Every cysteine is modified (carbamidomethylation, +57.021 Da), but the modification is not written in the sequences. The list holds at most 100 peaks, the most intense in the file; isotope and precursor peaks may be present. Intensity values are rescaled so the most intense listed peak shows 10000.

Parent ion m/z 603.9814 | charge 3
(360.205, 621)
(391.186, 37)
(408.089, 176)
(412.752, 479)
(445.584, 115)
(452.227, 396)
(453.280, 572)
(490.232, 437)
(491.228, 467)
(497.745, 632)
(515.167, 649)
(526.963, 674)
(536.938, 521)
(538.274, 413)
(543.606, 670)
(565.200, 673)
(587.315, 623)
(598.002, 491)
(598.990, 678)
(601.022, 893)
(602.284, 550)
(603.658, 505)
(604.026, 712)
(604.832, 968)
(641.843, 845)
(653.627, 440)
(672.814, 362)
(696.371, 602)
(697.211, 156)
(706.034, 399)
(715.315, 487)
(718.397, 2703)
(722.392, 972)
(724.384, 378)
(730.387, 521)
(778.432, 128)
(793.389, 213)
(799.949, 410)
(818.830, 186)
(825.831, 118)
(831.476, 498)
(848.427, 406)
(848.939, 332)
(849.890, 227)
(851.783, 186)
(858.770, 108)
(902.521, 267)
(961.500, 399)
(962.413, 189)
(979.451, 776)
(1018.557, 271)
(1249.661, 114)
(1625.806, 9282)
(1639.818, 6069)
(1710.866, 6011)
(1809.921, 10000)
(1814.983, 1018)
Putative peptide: VADLEHENALLK[hydroxyisobutyryl]DEK (prob. 20%); VADLEHENALLKDEK[hydroxyisobutyryl] (prob. 15%)
The peaks do not settle the modification site.
Measured neutral mass: 1808.922 Da
Annotation (best match): y(3) 391.19 | b(9)++ 490.23 | y(4)-H2O 587.32 | y(10)++ 641.84 | y(5) 718.40 | y(6) 831.48 | y(7) 902.52 | b(9)-NH3 962.41 | b(9) 979.45 | y(13) 1639.82 | y(14) 1710.87 | precursor 1809.92

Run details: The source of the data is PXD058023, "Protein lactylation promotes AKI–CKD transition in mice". Species: Mus musculus. Sample conditions: material: kidney. Digestion of the proteins employed trypsin. Instrument of acquisition: timsTOF Pro. The software merged each recognised isotope cluster into one peak at charge 1.